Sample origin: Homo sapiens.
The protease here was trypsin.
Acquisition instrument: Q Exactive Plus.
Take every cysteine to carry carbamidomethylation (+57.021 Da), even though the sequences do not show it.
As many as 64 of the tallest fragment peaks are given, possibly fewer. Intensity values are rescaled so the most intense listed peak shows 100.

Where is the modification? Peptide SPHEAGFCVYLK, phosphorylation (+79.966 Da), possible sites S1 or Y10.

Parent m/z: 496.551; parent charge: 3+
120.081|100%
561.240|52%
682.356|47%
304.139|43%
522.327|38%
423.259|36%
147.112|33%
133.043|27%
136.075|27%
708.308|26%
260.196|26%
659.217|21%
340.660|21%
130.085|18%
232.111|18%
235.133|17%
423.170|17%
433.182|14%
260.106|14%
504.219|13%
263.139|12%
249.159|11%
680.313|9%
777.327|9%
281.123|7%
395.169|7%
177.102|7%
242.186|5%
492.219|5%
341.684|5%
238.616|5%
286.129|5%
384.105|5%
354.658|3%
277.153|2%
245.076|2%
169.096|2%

Localization to S1 is in line with y3 at 423.259, y4 at 522.327 and y5 at 682.356; localization to Y10 is not. With the modification at S1, the peptide reads S[Phospho]PHEAGFCVYLK.

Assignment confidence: 0.99
Identified fragments:
- 120.081: Imm-F
- 130.085: y1-NH3
- 133.043: Imm-C(cam)
- 136.075: Imm-Y
- 147.112: y1
- 232.111: internal CV-CO
- 242.186: y2-H2O
- 249.159: internal YL-CO
- 260.106: internal CV
- 260.196: y2
- 263.139: internal VY
- 277.153: internal YL
- 281.123: b6-H3PO4++
- 304.139: b3-H3PO4
- 341.684: y5++
- 354.658: b7-H3PO4++
- 384.105: b3-H2O
- 395.169: internal HEAG
- 423.170: internal CVY
- 423.259: y3
- 433.182: b4-H3PO4
- 492.219: internal PHEAG
- 504.219: b5-H3PO4
- 522.327: y4
- 561.240: b6-H3PO4
- 659.217: b6
- 682.356: y5
- 708.308: b7-H3PO4